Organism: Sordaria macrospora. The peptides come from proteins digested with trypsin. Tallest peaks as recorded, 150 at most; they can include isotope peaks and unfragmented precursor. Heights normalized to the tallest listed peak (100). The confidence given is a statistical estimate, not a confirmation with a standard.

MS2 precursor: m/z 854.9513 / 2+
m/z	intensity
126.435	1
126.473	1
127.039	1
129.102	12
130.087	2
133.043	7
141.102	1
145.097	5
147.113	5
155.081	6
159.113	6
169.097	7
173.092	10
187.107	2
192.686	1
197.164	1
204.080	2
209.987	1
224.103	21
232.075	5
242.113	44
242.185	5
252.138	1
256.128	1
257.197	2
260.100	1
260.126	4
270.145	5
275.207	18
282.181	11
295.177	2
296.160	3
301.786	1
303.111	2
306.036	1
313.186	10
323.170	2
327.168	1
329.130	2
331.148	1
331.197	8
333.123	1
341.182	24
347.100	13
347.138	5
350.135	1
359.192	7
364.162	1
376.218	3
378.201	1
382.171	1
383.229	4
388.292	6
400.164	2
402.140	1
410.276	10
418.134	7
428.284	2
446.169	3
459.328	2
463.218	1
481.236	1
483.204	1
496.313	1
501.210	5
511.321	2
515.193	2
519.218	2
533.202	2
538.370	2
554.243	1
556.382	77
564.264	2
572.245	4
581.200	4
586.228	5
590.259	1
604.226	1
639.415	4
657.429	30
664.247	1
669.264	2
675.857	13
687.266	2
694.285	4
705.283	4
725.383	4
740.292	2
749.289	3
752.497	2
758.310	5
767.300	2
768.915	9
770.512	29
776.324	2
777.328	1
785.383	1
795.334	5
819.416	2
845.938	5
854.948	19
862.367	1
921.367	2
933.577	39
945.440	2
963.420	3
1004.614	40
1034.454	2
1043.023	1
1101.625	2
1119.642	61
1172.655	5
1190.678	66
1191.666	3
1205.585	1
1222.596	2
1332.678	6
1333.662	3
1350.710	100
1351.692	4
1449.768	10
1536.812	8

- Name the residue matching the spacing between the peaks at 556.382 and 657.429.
  Spacing 101.047 -> threonine (T), residue mass 101.048.

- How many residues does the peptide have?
  Residue count: 16.

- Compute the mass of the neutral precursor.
  Take the m/z, subtract 1.00728, multiply what remains by 2, and you get 1707.888 Da.

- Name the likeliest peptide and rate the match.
  ATSVC[Carbamidomethyl]ADAYLTPAIKK
Confidence: firm

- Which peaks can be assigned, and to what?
  y1-H2O	129.102
y1-NH3	130.087
Imm-C(cam)	133.043
internal PA-CO	141.102
a2	145.097
y1	147.113
b2-H2O	155.081
internal SV-CO	159.113
internal PA	169.097
b2	173.092
internal SV	187.107
internal C[Carbamidomethyl]A-CO	204.080
internal C[Carbamidomethyl]A	232.075
b3-H2O	242.113
internal IK	242.185
y2-H2O	257.197
b3	260.126
internal TPA	270.145
y2	275.207
internal PAI	282.181
internal SVC[Carbamidomethyl]-H2O	329.130
a4	331.197
b4-H2O	341.182
internal C[Carbamidomethyl]AD	347.100
internal SVC[Carbamidomethyl]	347.138
internal DAY	350.135
b4	359.192
internal YLT	378.201
internal LTPA	383.229
y3	388.292
internal PAIK	410.276
internal VC[Carbamidomethyl]AD	446.169
y4	459.328
internal DAYL	463.218
b5-H2O	501.210
b5	519.218
y5	556.382
b6-H2O	572.245
b6	590.259
y6-H2O	639.415
y6	657.429
y12²⁺	675.857
b7	705.283
y7-H2O	752.497
b8-H2O	758.310
y14²⁺	768.915
y7	770.512
b8	776.324
b8 13C	777.328
precursor-H2O²⁺	845.938
precursor²⁺	854.948
b9-H2O	921.367
y8	933.577
y9	1004.614
b10-H2O	1034.454
y10-H2O	1101.625
y10	1119.642
y11-H2O	1172.655
y11	1190.678
y12	1350.710
y13	1449.768
y14	1536.812